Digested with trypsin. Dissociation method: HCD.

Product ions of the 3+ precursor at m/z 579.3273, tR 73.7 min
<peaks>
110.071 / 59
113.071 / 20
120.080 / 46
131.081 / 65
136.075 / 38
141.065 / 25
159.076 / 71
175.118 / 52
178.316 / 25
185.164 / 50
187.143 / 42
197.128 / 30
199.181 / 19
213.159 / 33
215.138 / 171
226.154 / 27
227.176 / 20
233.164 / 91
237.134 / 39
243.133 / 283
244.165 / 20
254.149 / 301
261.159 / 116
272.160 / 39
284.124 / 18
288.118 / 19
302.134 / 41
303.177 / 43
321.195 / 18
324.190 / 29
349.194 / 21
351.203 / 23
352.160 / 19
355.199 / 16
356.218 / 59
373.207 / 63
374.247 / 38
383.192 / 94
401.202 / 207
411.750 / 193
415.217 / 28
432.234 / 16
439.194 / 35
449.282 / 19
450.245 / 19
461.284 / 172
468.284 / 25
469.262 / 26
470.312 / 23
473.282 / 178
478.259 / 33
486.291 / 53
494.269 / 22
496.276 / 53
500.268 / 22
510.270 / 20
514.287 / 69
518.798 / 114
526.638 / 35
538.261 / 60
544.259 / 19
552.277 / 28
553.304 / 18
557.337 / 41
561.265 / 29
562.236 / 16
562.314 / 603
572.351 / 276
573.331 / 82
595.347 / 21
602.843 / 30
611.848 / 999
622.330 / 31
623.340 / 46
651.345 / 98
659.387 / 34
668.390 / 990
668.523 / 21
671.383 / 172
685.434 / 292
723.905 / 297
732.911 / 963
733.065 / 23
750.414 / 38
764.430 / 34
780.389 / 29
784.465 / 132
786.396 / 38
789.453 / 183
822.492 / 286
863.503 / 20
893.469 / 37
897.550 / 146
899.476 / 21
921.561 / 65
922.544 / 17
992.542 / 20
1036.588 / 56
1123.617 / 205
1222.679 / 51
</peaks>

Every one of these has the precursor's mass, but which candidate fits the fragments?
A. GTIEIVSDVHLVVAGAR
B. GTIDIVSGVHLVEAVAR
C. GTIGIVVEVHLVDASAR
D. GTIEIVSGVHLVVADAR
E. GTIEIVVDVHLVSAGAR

Option A.

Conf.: 98%
Peak labels: 175.118 y1 +R, 303.177 y3 +GA, 473.282 y5 +VA, 572.351 y6 +V, 685.434 y7 +L, 822.492 y8 +H, 411.750 y8++, 921.561 y9 +V, 461.284 y9++, 1036.588 y10 +D, 518.798 y10++, 1123.617 y11 +S, 562.314 y11++, 1222.679 y12 +V, 611.848 y12++, 668.390 y13++ +I, 732.911 y14++ +E, 789.453 y15++ +I, 526.638 y15+++, 159.076 b2 +GT, 272.160 b3 +I, 401.202 b4 +E, 514.287 b5 +I, 553.304 y11-H2O++, 602.843 y12-H2O++, 659.387 y13-H2O++, 723.905 y14-H2O++, 141.065 b2-H2O, 254.149 b3-H2O, 383.192 b4-H2O, 496.276 b5-H2O, 595.347 b6-H2O, 623.340 b12-H2O++, 131.081 a2, 244.165 a3, 373.207 a4, 486.291 a5, 185.164 int. IV-CO, 187.143 int. TI-CO, 197.128 int. TI-H2O, 213.159 int. IV, 215.138 int. TI, 237.134 int. VH, 243.133 int. IE, 284.124 int. VSD-H2O, 302.134 int. VSD, 352.160 int. DVH, 356.218 int. IEI, 415.217 int. IVSD, 439.194 int. SDVH, 110.071 immonium H